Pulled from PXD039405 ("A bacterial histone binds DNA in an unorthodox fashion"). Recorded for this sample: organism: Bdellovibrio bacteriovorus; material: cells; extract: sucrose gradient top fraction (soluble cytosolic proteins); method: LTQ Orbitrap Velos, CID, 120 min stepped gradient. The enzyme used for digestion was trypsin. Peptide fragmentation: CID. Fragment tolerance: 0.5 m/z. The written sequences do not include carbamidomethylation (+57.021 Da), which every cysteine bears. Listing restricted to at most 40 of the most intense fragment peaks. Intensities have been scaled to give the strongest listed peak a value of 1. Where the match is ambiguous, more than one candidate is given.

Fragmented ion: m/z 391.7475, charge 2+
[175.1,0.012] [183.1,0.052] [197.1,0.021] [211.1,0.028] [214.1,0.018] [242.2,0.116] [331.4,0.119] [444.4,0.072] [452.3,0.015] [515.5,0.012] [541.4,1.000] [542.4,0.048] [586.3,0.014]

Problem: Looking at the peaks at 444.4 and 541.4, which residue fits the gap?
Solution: Gap of 97.0 observed, consistent with residue mass 97.1 for proline (P).

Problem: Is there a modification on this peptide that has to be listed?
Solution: No modifications to list.

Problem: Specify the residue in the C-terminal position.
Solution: The residue is arginine (R).

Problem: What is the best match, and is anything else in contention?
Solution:
1. AGIPLGVR, 99%

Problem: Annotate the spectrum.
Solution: y1+ at 175.1, b3+ at 242.2, y3+ at 331.4, y4+ at 444.4, b5+ at 452.3, y5+ at 541.4, y5+ isotope at 542.4

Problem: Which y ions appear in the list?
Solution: y1, y3, y4 and y5.

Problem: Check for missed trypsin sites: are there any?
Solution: No, none.

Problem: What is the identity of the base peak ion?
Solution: That's y5+ at m/z 541.4, in other words the last 5 residues (PLGVR), charge 1+.